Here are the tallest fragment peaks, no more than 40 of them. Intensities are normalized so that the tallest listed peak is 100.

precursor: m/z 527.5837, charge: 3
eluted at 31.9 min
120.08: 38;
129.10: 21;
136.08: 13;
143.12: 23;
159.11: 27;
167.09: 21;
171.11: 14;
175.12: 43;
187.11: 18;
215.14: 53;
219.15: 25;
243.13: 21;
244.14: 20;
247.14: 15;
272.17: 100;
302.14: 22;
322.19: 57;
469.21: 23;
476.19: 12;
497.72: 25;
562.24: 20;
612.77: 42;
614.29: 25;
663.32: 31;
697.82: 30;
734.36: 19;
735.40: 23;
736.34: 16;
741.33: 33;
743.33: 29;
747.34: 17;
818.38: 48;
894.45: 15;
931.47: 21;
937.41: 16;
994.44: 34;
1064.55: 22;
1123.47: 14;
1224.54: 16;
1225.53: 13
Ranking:
1) VSGLTEGH(cam)EYEFR	90%
Mods: carbamidomethylation on H8; Elemental formula: C69H101N19O24; Monoisotopic mass: 1579.7267 Da; Explained intensity: 55%; Bonds covered: 10 of 12; Residues whose order the peaks leave open: G3-L4, Y10-E11
Peaks accounted for:
120.08	Imm-F
136.08	Imm-Y
143.12	int. GL-CO
159.11	a2
171.11	int. GL
175.12	y1
187.11	b2
215.14	int. LT
322.19	y2
469.21	y6++
497.72	y7++
562.24	y8++
612.77	y9++
614.29	y4
697.82	y11++
741.33	y12++
743.33	y5
937.41	y6
994.44	y7
1123.47	y8
1224.54	y9

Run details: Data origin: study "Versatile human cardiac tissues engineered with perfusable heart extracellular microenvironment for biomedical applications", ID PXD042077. Organism(s): Sus scrofa domesticus. Sample details: material: decellularized heart extracellular matrix hydrogel. enzyme=trypsin. Spectra from Q Exactive HF, fragmentation method HCD.